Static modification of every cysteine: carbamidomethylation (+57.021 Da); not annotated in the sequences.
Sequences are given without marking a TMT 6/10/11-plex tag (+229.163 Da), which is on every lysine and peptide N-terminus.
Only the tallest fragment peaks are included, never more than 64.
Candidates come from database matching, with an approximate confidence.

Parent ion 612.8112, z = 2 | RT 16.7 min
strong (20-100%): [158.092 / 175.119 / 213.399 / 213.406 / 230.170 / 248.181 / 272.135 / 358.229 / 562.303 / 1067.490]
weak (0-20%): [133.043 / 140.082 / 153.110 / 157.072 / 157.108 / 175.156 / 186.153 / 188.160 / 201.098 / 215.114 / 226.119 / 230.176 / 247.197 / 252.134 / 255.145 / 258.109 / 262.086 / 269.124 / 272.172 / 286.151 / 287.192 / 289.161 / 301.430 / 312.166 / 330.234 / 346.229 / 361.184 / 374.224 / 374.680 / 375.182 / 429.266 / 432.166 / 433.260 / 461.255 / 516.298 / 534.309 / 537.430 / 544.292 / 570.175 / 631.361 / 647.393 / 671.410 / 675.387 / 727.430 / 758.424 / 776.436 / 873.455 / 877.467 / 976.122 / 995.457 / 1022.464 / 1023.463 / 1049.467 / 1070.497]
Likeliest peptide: GSSTITCNR (strong)
Mods: only the fixed ones; Calculated monoisotopic mass: 1223.6131 Da; Matched intensity: 47%; Backbone bonds with an ion: 8 of 8; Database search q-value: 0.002; Taxon: Mus musculus; Neutral mass: 1223.608 Da; Order not shown by the fragments: none
Annotated peaks: imm. C(cam) (133.04), y1-H2O (157.11), y1-NH3 (158.09), y1 (175.12), tag ion (230.17), y2-NH3 (272.14), b1 (287.19), y2 (289.16), a2 (346.23), b2 (374.22), y3-NH3 (432.17), a3 (433.26), b3 (461.26), a4 (534.31), b4-H2O (544.29), b4 (562.30), a5 (647.39), b5 (675.39), b6-H2O (758.42), b6 (776.44)

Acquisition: Source organism: Mus musculus. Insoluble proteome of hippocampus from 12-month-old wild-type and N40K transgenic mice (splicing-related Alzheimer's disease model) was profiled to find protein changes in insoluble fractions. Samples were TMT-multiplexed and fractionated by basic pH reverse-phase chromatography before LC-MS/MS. Recorded for this sample: run type: fraction series; material: hippocampus; time: 12 months of age; extract: RIPA-insoluble fraction (8 M urea, 2% SDS); tmt mix: wild type and N40K transgenic; fraction: 30. Enzymatic digestion was performed using trypsin. The mass spectrometer used was Q Exactive HF, with HCD as the fragmentation method.